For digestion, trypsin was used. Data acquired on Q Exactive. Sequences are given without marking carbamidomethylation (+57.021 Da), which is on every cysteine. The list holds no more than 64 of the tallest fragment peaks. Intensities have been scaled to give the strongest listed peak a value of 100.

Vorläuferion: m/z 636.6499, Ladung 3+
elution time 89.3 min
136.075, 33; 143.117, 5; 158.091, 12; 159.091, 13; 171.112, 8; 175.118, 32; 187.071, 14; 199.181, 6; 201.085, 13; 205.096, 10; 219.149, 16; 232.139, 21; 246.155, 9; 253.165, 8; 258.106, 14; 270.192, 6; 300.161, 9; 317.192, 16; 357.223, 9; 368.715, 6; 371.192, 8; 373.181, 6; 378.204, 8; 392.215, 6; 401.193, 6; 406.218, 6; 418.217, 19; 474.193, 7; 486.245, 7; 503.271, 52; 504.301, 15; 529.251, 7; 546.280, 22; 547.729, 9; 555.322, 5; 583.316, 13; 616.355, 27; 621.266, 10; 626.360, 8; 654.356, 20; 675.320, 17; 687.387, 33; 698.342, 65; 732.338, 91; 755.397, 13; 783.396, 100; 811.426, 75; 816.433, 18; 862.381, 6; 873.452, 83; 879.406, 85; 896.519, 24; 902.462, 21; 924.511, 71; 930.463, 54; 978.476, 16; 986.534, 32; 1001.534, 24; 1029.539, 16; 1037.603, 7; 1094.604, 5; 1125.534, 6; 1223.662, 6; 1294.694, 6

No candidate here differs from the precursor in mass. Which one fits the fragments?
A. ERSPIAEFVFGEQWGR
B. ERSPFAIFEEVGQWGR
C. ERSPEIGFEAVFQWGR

A = ERSPIAEFVFGEQWGR.

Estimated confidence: near certain
Peak annotations:
  175.118 y(1)
  232.139 y(2)
  418.217 y(3)
  546.280 y(4)
  675.320 y(5)
  732.338 y(6)
  879.406 y(7)
  978.476 y(8)
  1125.534 y(9)
  373.181 b(3)
  583.316 b(5)
  654.356 b(6)
  783.396 b(7)
  930.463 b(8)
  1029.539 b(9)
  158.091 y(1)-NH3
  401.193 y(3)-NH3
  529.251 y(4)-NH3
  862.381 y(7)-NH3
  555.322 a(5)
  626.360 a(6)
  755.397 a(7)
  902.462 a(8)
  1001.534 a(9)
  187.071 GE internal
  201.085 AE internal
  205.096 FG internal
  258.106 EQ internal
  159.091 Imm-W
Probably co-isolated: VTRPEDLIIGEAIWAAR, charge 3, m/z 637.35; its peaks: y(2) 246.155, y(3) 317.192, b(3) 357.223, y(4) 503.271, y(5) 616.355, y(6) 687.387, b(6) 698.342, b(7) 811.426, y(7) 816.433, y(8) 873.452, b(8) 924.511, y(9) 986.534, b(11) 1223.662, b(12) 1294.694